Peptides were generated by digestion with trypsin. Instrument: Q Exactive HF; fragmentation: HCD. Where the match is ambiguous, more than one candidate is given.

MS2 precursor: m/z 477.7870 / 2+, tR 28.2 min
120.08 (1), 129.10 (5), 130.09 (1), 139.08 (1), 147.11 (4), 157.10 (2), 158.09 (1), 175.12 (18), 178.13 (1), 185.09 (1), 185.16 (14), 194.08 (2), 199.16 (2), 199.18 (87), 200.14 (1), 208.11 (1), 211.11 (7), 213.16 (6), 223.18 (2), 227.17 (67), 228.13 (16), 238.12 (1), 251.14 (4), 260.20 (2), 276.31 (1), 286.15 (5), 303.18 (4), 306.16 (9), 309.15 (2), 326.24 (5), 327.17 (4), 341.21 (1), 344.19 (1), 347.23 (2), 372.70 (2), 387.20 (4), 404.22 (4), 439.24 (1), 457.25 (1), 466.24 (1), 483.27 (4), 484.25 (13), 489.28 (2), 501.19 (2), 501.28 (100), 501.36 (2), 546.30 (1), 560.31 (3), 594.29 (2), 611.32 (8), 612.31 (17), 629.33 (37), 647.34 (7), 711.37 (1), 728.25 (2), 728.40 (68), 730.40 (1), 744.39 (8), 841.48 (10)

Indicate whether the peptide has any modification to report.
No, none to report.

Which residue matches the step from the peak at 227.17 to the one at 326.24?
The interval measures 99.07 and matches valine (V), residue mass 99.07.

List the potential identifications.
LLVQPTQR
Probability correct: 0.99

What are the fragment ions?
{"y1-NH3": 158.09, "y1": 175.12, "int LV-CO": 185.16, "a2": 199.18, "int VQ-CO": 200.14, "int LV": 213.16, "b2": 227.17, "int VQ": 228.13, "y4++": 251.14, "y2-NH3": 286.15, "y2": 303.18, "y5-H2O++": 306.16, "int QPT-H2O": 309.15, "b3": 326.24, "int QPT": 327.17, "int LVQ": 341.21, "y3-NH3": 387.20, "y3": 404.22, "y4-H2O": 483.27, "y4-NH3": 484.25, "y4": 501.28, "y5-H2O": 611.32, "y5-NH3": 612.31, "y5": 629.33, "y6-NH3": 711.37, "y6": 728.40, "y7": 841.48}

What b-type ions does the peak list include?
b2 and b3.